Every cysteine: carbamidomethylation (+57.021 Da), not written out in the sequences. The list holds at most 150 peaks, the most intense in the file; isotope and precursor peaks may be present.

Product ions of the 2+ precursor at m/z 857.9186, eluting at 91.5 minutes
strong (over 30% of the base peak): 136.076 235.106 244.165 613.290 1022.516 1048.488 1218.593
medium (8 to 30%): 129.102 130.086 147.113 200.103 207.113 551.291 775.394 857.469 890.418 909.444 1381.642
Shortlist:
* YAVYGLSADSADNQLK [90%]
Modifications: none | Formula: C75H115N19O27 | Matched intensity: 68% | Bond coverage: 7 of 15 | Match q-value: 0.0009 | From protein: Peroxiredoxin, putative (PBANKA_0511400, A0A509AIC7) | Position in protein: 71-86 | Organism: Plasmodium berghei | Order not fixed by the main ion series: Y1-A2, G5-L6, S7-A8, S10-L15
Peak annotations: 235.11 (b2), 1218.59 (y12), 1048.49 (y10), 136.08 (immonium Y), 129.10 (y1-H2O), 207.11 (a2), 1381.64 (y13), 890.42 (y8), 775.39 (y7), 130.09 (y1-NH3), 147.11 (y1)

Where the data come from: Cleaved with trypsin. Acquisition was done on Q Exactive Plus.